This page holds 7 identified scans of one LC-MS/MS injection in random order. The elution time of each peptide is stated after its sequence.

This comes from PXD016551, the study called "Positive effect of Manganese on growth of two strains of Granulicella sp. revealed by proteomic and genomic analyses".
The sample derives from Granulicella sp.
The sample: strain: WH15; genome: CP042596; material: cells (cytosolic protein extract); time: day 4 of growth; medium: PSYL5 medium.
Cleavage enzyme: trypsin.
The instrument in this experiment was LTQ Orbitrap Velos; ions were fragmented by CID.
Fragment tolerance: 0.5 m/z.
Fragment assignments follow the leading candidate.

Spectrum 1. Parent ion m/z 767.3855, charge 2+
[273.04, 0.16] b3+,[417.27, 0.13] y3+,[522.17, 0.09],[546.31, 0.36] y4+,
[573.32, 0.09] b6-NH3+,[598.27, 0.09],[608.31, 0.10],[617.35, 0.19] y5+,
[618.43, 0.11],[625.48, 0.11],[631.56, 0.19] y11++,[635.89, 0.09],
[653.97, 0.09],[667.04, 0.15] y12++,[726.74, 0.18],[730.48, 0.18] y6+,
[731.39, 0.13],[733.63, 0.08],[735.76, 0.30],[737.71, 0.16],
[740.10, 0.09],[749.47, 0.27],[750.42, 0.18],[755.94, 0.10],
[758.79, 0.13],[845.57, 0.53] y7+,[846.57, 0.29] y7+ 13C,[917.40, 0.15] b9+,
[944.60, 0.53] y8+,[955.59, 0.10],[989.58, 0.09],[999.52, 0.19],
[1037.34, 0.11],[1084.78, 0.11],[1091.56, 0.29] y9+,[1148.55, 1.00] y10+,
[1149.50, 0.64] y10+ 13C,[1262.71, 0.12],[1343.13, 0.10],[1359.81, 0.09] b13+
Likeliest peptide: SNALGM(ox)VDLAELER
How sure: 0.99
Retention time: 59.5 min

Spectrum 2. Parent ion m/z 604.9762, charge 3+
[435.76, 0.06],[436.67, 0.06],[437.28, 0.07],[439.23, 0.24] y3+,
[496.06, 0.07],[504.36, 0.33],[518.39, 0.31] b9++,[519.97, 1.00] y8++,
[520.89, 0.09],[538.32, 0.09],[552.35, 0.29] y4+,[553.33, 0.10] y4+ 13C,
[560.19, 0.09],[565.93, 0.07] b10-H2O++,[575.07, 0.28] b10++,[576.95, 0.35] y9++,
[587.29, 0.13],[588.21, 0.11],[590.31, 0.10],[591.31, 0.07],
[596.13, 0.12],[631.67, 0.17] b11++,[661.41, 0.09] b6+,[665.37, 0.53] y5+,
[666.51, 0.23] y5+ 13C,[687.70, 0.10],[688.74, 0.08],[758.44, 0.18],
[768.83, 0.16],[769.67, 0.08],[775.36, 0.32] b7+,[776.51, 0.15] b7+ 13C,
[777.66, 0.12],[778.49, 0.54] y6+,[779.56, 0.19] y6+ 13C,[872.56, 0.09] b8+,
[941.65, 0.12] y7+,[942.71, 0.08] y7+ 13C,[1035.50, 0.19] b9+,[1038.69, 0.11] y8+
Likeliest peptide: M(ox)EAALENPYILIYEK
How sure: 0.99
Retention time: 71.6 min

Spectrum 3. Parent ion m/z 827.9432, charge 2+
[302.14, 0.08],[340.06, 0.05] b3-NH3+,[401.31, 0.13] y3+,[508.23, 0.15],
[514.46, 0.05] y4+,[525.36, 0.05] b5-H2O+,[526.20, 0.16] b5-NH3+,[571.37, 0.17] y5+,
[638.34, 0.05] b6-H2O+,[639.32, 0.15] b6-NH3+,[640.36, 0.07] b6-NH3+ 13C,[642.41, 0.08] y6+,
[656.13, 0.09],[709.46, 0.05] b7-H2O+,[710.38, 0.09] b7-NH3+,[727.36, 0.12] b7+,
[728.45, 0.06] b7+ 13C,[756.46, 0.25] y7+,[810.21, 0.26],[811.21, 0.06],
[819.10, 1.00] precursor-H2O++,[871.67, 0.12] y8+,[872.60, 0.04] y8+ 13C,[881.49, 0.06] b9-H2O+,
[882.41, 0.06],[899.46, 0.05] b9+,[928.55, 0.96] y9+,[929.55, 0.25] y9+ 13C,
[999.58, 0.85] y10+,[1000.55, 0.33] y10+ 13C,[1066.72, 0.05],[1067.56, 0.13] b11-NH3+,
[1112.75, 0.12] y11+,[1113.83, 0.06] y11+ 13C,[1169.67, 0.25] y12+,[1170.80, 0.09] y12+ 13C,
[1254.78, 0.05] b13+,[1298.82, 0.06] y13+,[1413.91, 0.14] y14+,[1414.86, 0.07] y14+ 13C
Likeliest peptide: QLDEGLAGDNAGLLLR
How sure: 0.99
Retention time: 62.3 min

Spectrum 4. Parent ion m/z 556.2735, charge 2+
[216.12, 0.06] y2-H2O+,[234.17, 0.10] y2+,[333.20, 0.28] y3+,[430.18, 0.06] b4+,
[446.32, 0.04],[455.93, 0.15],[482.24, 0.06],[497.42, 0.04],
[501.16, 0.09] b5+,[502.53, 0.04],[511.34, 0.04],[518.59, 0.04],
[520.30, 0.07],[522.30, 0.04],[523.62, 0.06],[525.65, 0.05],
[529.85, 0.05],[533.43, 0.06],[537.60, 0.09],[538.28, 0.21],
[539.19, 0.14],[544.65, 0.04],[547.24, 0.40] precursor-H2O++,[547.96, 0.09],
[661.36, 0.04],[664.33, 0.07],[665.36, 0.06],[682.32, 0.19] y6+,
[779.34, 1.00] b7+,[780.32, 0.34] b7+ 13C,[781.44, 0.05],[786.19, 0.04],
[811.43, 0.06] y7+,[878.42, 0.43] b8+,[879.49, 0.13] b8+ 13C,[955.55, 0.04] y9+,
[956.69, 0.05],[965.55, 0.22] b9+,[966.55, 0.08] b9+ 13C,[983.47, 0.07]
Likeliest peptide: RGSEAYDVSK
How sure: 0.99
Retention time: 15.3 min

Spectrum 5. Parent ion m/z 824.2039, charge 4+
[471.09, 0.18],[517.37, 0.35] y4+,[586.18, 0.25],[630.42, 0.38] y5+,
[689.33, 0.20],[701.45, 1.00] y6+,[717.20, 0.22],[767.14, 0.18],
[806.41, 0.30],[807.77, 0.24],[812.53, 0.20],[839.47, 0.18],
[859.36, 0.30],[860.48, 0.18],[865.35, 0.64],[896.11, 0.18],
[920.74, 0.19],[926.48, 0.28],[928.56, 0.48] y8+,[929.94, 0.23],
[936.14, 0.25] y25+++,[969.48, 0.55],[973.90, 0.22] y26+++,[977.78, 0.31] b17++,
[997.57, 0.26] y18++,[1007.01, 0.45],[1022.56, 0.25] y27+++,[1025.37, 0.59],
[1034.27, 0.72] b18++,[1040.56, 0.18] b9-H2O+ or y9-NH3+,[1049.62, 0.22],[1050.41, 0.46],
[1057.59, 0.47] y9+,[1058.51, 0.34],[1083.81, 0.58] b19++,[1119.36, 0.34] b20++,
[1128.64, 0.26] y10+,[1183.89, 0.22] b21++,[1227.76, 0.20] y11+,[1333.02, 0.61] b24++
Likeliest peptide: EVFIDILEVNKPELDAQLVAENIALQLEK
How sure: 0.99
Retention time: 79.9 min

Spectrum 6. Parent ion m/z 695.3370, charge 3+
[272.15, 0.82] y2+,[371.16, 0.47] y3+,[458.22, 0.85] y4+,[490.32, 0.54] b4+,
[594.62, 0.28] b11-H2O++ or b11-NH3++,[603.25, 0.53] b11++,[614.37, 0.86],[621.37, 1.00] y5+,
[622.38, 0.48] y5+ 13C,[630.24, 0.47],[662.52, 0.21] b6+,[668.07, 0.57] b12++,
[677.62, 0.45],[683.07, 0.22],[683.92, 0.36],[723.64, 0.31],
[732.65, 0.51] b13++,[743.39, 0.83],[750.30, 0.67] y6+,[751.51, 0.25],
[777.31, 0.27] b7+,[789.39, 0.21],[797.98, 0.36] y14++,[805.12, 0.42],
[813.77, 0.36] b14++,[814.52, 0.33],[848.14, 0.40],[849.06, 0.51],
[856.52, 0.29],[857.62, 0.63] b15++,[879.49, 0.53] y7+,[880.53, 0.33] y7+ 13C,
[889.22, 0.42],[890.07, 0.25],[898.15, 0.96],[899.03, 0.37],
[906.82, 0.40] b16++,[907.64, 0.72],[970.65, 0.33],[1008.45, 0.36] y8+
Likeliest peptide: KVYVTADNGQEEEYSVPR
How sure: 0.99
Retention time: 36.5 min

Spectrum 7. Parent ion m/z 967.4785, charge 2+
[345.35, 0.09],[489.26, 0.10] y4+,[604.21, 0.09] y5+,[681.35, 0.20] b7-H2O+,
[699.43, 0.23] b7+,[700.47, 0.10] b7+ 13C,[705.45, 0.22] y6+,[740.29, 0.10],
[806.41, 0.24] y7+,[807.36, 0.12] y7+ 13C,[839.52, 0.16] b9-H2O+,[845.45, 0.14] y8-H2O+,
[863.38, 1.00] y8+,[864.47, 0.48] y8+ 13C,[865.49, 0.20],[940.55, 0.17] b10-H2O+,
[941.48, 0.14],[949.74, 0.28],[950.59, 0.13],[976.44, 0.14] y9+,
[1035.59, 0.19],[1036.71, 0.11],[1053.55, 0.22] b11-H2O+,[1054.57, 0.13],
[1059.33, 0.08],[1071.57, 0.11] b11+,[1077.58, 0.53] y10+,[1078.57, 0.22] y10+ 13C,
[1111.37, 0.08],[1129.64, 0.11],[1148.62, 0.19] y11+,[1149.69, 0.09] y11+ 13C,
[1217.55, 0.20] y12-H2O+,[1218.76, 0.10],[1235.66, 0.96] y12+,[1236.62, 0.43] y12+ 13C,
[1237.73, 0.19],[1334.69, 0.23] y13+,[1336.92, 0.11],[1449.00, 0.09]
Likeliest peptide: GETQALVSATLGTTDDAQR
How sure: 0.99
Retention time: 51.6 min